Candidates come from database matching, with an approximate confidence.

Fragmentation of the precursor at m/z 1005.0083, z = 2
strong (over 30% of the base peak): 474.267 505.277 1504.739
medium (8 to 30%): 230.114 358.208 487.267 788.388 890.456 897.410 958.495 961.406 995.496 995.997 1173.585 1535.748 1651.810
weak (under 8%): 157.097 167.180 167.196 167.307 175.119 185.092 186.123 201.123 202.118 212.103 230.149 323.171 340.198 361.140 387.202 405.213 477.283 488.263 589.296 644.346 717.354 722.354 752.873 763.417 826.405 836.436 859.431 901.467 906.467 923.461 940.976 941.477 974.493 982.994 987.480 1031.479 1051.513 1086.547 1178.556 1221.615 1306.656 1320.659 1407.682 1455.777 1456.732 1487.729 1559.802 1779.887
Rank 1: [Carbamidomethyl]-ATKFPSFSQGLAQDPTTR
Posterior probability: 80%
Fragment assignments: int. PS-CO (157.097), y1 (175.119), int. PS (185.092), a2 (202.118), b2-H2O (212.103), b2 (230.114), int. TK (230.149), b3-H2O (340.198), b3 (358.208), y4 (474.267), a4 (477.283), b4-H2O (487.267), b4 (505.277), y5 (589.296), y6 (717.354), y14++ (752.873), y7 (788.388), y15++ (826.405), b7 (836.436), y16++ (890.456), y8 (901.467), b8 (923.461), y17++ (940.976), y9-NH3 (941.477), y9 (958.495), p-H2O++ (995.997), b9 (1051.513), y10 (1086.547), y11 (1173.585), b11 (1221.615), y12 (1320.659), y13 (1407.682), y14 (1504.739), b14 (1535.748), y15 (1651.810), y16 (1779.887)

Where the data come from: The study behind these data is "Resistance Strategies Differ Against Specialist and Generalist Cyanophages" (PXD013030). Sample details: organism: Synechococcus; treatment: cyanophage infection. Enzyme used for proteolysis: trypsin. Instrument = Q Exactive; fragmentation = HCD.